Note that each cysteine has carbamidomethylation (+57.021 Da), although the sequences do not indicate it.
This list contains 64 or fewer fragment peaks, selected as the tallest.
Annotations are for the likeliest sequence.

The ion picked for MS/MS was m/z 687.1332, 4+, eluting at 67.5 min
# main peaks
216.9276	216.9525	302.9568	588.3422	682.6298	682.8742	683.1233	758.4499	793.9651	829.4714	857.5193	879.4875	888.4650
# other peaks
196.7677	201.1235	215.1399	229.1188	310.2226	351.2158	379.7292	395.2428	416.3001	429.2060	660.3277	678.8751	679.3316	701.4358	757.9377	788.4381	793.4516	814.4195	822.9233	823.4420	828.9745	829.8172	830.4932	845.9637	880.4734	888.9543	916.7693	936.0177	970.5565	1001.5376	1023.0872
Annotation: 416.3001 y3 +KIR | 588.3422 y5 +GD | 701.4358 y6 +I | 351.2158 y6(2+) | 758.4499 y7 +G | 379.7292 y7(2+) | 857.5193 y8 +V | 757.9377 y14(2+) | 793.4516 y15(2+) +A | 828.9745 y16(2+) +A | 879.4875 y17(2+) +T | 829.4714 y24(3+) | 822.9233 b16(2+) | 888.4650 b17(2+) +M | 229.1188 b4-H2O(2+) | 429.2060 b8-H2O(2+) | 814.4195 b16-NH3(2+) | 682.6298 precursor-H2O(4+) | 682.8742 precursor-NH3(4+) | 215.1399 int(TL) | 683.1233 precursor-NH3(4+) M+1
Peptide: QMKSEVATLTAAGKEVMLVGIGDKIR
Probability correct: 0.90
Other candidates: none
Mods: none | Monoisotopic mass: 2744.4929 Da | Precursor error: +3.9 ppm | Matched intensity: 61% | Cleavages seen: 12 of 25 | Organism: Homo sapiens | Neutral mass: 2744.504 Da

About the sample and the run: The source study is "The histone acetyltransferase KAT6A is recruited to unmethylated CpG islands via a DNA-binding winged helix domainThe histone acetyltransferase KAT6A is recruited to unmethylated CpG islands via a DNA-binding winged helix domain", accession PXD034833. Species sampled: Homo sapiens. Cleavage enzyme: trypsin. How were the spectra acquired? On Q Exactive HF, using HCD.